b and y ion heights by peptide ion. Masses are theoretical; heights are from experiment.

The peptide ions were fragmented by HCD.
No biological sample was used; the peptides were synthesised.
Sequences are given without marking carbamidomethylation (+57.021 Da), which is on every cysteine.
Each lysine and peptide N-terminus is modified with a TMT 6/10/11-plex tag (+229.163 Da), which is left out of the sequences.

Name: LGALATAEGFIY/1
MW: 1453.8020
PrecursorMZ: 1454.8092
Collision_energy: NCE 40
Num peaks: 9
343.254 31 b1+
400.276 65 b2+
471.313 100 b3+
584.397 51 b4+
655.434 31 b5+
756.482 12 b6+
827.519 4 b7+
956.561 3 b8+
1013.583 3 b9+

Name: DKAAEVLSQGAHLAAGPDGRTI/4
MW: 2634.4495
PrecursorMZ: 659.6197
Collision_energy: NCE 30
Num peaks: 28
132.102 1 y1+
233.150 1 y2+
345.197 4 b1+
351.731 2 b2++
422.768 2 b4++
446.272 20 y4+
487.290 5 b5++
536.824 6 b6++
554.299 11 y11++
555.982 100 b12+++
593.366 14 b7++
593.677 53 b13+++
617.356 61 b14+++
636.882 7 b8++
641.035 46 b15+++
658.352 12 y6+
700.911 5 b9++
715.373 29 y7+
725.873 2 y15++
729.422 18 b10++
730.735 16 b18+++
764.427 5 y21+++
764.940 45 b11++
786.410 24 y8+
833.470 3 b12++
857.448 41 y9+
970.532 14 y10+
1107.591 2 y11+

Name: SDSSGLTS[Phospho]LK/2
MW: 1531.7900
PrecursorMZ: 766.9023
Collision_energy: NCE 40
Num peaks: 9
317.202 31 b1+
376.276 77 y1+
432.229 100 b2+
489.360 28 y2+
519.261 26 b3+
606.293 23 b4+
663.315 53 b5+
776.399 34 b6+
877.446 9 b7+

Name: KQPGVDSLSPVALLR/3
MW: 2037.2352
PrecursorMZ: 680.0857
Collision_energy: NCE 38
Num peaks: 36
175.119 57 y1+
288.203 6 y2+
294.218 22 b1++
334.726 3 y6++
358.247 43 b2++
401.287 5 y3+
406.773 4 b3++
435.284 38 b4++
472.324 10 y4+
484.818 21 b5++
542.332 100 b6++
571.393 3 y5+
585.348 5 y11++
585.848 45 b7++
587.428 16 b1+
642.390 28 b8++
662.385 4 y13++
668.445 34 y6+
685.906 59 b9++
715.487 13 b2+
734.432 6 b10++
755.477 30 y7+
783.966 16 b11++
819.485 18 b12++
868.561 10 y8+
869.561 6 b4+
876.027 3 b13++
955.594 37 y9+
1070.620 21 y10+
1083.656 3 b6+
1169.689 4 y11+
1170.688 4 b7+
1226.710 6 y12+
1323.763 22 y13+
1370.804 2 b9+
1451.822 2 y14+

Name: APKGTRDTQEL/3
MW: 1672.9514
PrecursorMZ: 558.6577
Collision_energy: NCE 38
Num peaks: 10
132.102 20 y1+
301.207 50 b1+
378.263 11 b3++
457.297 16 b5++
592.861 7 b7++
643.385 11 b8++
687.383 100 y10++
707.414 13 b9++
771.936 7 b10++
919.448 6 y8+

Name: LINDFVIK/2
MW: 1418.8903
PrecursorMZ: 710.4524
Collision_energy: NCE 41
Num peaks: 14
343.254 89 b1+
376.276 65 y1+
456.338 32 b2+
489.360 50 y2+
570.381 14 b3+
588.428 21 y3+
685.408 100 b4+
735.497 31 y4+
832.477 43 b5+
850.524 8 y5+
931.545 27 b6+
964.567 15 y6+
1044.629 6 b7+
1077.651 9 y7+